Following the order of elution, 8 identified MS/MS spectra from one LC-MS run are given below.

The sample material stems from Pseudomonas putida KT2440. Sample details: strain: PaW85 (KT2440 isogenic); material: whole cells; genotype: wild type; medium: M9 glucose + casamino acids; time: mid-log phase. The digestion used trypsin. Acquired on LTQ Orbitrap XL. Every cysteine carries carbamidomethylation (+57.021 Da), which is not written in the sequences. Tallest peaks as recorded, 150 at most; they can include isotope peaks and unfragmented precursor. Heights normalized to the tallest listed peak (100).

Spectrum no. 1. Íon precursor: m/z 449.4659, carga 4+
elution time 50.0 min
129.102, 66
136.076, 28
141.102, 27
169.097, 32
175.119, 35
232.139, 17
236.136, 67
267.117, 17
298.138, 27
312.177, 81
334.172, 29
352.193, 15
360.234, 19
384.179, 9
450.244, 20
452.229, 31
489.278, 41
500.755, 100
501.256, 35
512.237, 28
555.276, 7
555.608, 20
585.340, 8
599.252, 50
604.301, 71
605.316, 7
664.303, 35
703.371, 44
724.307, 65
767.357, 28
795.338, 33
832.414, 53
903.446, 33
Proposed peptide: MYRTDGAPAEVDEKGR - 0.99
Calculated monoisotopic mass: 1793.8366 Da | Precursor mass error: -1.2 ppm | Bonds covered: 11 of 15 | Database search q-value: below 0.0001 | Protein: Enoyl-[acyl-carrier-protein] reductase [NADH] (fabV, Q88E33) | Residues: 319-334 | Organism: Pseudomonas putida | Order not fixed by the main ion series: Y2-G6
Fragment matches:
500.755: y9^2+
604.301: y5
236.136: y4-H2O^2+
724.307: b6
832.414: y7
703.371: y6
489.278: y4
664.303: y13-NH3^2+
501.256: y9^2+ 13C
175.119: y1
903.446: y8
795.338: b7
169.097: AP internal
452.229: y8^2+
334.172: y9^3+
136.076: Y immonium
512.237: PAEVD internal
298.138: PAE internal
141.102: AP-CO internal
360.234: y3
232.139: y2
267.117: a2
352.193: y6^2+
555.276: y15^3+

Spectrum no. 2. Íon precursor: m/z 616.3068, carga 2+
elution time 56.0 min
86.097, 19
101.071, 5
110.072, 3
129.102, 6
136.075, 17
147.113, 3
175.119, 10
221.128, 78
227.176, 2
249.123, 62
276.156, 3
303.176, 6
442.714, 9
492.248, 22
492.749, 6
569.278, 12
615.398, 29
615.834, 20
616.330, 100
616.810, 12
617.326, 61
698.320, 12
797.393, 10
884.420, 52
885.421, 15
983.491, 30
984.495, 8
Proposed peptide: TFVSVEHEQR - 0.99
Calculated monoisotopic mass: 1230.5993 Da | Precursor mass error: -0.2 ppm | Bonds covered: 7 of 9 | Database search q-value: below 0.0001 | Protein: DNA helicase-related protein (PP_3691, Q88GN0) | Residues: 1455-1464 | Organism: Pseudomonas putida | Order not fixed by the main ion series: T1-F2, H7-E8
Fragment matches:
221.128: a2
249.123: b2
884.420: y7
983.491: y8
492.248: y8^2+
885.421: y7 13C
569.278: y4
698.320: y5
175.119: y1
797.393: y6
442.714: y7^2+
984.495: y8 13C
303.176: y2
492.749: y8^2+ 13C
101.071: Q immonium
110.072: H immonium

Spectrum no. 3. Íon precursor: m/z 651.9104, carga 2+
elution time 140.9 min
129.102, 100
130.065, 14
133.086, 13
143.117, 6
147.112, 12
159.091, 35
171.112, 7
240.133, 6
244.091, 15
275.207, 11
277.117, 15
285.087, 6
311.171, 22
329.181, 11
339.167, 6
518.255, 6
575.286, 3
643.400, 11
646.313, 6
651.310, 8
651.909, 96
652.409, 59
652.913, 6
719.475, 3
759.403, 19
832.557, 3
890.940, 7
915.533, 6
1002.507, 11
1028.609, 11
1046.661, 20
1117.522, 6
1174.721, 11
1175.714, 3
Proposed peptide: KQDVIFALLKK - 0.99
Calculated monoisotopic mass: 1301.8071 Da | Precursor mass error: -0.7 ppm | Bonds covered: 7 of 10 | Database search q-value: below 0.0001 | Protein: Transcription termination factor Rho (rho, Q88CG7) | Residues: 31-41 | Organism: Pseudomonas putida | Order not fixed by the main ion series: D3-V4, F6-L8
Fragment matches:
129.102: y1-H2O
651.909: parent^2+
652.409: parent^2+ 13C
1046.661: y9
147.112: y1
1174.721: y10
643.400: parent-NH3^2+
275.207: y2
1028.609: b9
915.533: b8
240.133: b2-NH3
652.913: parent^2+ 13C2
832.557: y7
719.475: y6
Another precursor seems to contribute: WDGWLQAQGDK [z=2] - y5 518.255, y6 646.313, y7 759.403, y10 1117.522

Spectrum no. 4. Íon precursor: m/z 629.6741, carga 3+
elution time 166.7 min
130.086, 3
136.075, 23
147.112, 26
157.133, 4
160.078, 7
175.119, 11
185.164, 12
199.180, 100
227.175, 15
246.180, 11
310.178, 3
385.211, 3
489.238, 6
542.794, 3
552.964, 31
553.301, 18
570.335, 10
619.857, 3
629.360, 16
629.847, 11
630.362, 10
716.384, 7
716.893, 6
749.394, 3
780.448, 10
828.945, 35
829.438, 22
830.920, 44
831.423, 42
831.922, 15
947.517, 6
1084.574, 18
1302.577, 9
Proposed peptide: LIYENGIHATGMDLLVK - 0.90
Calculated monoisotopic mass: 1885.9972 Da | Precursor mass error: +1.7 ppm | Bonds covered: 6 of 16 | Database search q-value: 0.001 | Protein: Transcriptional regulator, TetR family (PP_2951, Q88IP8) | Residues: 15-31 | Organism: Pseudomonas putida | Order not fixed by the main ion series: E4-I7, A9-L15
Fragment matches:
199.180: a2
830.920: y15^2+
831.423: y15^2+ 13C
147.112: y1
136.075: Y immonium
1084.574: y10
227.175: b2
831.922: y15^2+ 13C2
246.180: y2
947.517: y9
130.086: y1-NH3
542.794: y10^2+
749.394: y14^2+

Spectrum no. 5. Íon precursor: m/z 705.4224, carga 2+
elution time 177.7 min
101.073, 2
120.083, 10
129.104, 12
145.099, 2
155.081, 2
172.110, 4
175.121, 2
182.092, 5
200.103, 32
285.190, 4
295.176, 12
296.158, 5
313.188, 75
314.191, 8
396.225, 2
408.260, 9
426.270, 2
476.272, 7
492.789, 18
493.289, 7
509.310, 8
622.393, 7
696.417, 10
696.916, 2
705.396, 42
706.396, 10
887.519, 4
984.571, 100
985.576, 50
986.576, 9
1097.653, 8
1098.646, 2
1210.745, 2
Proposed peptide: QALLPGGALILSEK - 0.90
Calculated monoisotopic mass: 1408.8290 Da | Precursor mass error: +0.9 ppm | Bonds covered: 5 of 13 | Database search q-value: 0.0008 | Protein: Carboxy-S-adenosyl-L-methionine synthase (cmoA, Q88MX7) | Residues: 157-170 | Organism: Pseudomonas putida | Order not fixed by the main ion series: Q1-A2, G6-I10, L11-K14
Fragment matches:
984.571: y10
313.188: b3
985.576: y10 13C
200.103: b2
492.789: y10^2+
295.176: b3-H2O
696.417: parent-H2O^2+
408.260: b4-H2O
986.576: y10 13C2
1097.653: y11
314.191: b3 13C
509.310: PGGALI internal
493.289: y10^2+ 13C
476.272: y4
296.158: b3-NH3
182.092: b2-H2O
172.110: a2
285.190: a3
887.519: y9
396.225: PGGAL internal
696.916: parent-H2O^2+ 13C
426.270: b4
1210.745: y12
101.073: a1
155.081: PG internal

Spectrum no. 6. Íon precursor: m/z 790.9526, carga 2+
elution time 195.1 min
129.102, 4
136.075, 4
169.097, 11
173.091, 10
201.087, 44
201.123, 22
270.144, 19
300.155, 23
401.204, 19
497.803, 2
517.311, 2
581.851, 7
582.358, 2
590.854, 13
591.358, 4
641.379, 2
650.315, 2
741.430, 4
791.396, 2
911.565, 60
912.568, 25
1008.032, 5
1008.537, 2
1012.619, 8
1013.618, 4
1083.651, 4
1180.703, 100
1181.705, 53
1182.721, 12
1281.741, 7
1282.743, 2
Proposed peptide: AEVTPATPALLAALSR - 0.90
Calculated monoisotopic mass: 1579.8934 Da | Precursor mass error: -1.7 ppm | Bonds covered: 7 of 15 | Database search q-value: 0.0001 | Protein: Chemotaxis protein CheA (cheA, Q88EW4) | Residues: 110-125 | Organism: Pseudomonas putida | Order not fixed by the main ion series: A1-E2, P8-L11, A12-R16
Fragment matches:
1180.703: y12
911.565: y9
1181.705: y12 13C
201.087: b2
912.568: y9 13C
300.155: b3
201.123: VT internal
401.204: b4
270.144: TPA internal
590.854: y12^2+
169.097: PA internal
173.091: a2
1012.619: y10
1281.741: y13
581.851: y12-H2O^2+
591.358: y12^2+ 13C
1083.651: y11
1013.618: y10 13C
641.379: y13^2+
517.311: y5
497.803: y10-H2O^2+
1282.743: y13 13C

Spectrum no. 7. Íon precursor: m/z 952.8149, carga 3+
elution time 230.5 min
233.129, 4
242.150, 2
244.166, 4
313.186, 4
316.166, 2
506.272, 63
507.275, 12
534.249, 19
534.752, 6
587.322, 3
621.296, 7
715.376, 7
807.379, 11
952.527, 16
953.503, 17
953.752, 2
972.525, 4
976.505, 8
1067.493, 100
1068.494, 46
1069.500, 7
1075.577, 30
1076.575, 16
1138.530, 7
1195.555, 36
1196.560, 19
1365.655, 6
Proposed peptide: VKDSNGVYLVPAFTGLGAPYWDPYAR - 0.90
Calculated monoisotopic mass: 2855.4283 Da | Precursor mass error: -1.9 ppm | Bonds covered: 9 of 25 | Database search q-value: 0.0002 | Protein: Glycerol kinase (glpK, Q88NX8) | Residues: 334-359 | Organism: Pseudomonas putida | Order not fixed by the main ion series: V1-L9, P11-T14, G15-L16, P19-Y20, P23-R26
Fragment matches:
1067.493: y8
506.272: y4
1068.494: y8 13C
1195.555: y10
1075.577: b10
534.249: y8^2+
1196.560: y10 13C
1076.575: b10 13C
507.275: y4 13C
807.379: y6
976.505: b9
1138.530: y9
1069.500: y8 13C2
621.296: y5
1365.655: y12
534.752: y8^2+ 13C
587.322: PAFTGL internal
316.166: PAF internal
242.150: LGA internal

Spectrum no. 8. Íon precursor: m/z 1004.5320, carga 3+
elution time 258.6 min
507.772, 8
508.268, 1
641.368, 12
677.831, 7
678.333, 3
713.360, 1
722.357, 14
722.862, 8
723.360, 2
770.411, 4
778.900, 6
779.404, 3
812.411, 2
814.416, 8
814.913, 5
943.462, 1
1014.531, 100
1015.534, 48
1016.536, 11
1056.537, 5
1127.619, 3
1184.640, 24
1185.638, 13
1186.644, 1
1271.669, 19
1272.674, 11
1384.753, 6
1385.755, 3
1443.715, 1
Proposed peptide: KTDPDIAAMIGTSAALAISGIPFEGPIGAAR - 0.90
Calculated monoisotopic mass: 3010.5798 Da | Precursor mass error: -1.9 ppm | Bonds covered: 12 of 30 | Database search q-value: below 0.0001 | Protein: Polyribonucleotide nucleotidyltransferase (pnp, Q88DW0) | Residues: 123-153 | Organism: Pseudomonas putida | Order not fixed by the main ion series: K1-A8, G11-A15, P22-F23, G25-R31
Fragment matches:
1014.531: y10
1015.534: y10 13C
1184.640: y12
1271.669: y13
722.357: b15^2+
1185.638: y12 13C
641.368: y7
1272.674: y13 13C
1016.536: y10 13C2
507.772: y10^2+
722.862: b15^2+ 13C
814.416: b17^2+
677.831: b14-H2O^2+
778.900: b16^2+
1384.753: y14
814.913: b17^2+ 13C
1056.537: b10
770.411: y8
1127.619: y11
779.404: b16^2+ 13C
1385.755: y14 13C
678.333: b14-H2O^2+ 13C
812.411: b8
723.360: b15^2+ 13C2
1443.715: b15
713.360: b15-H2O^2+
943.462: b9
1186.644: y12 13C2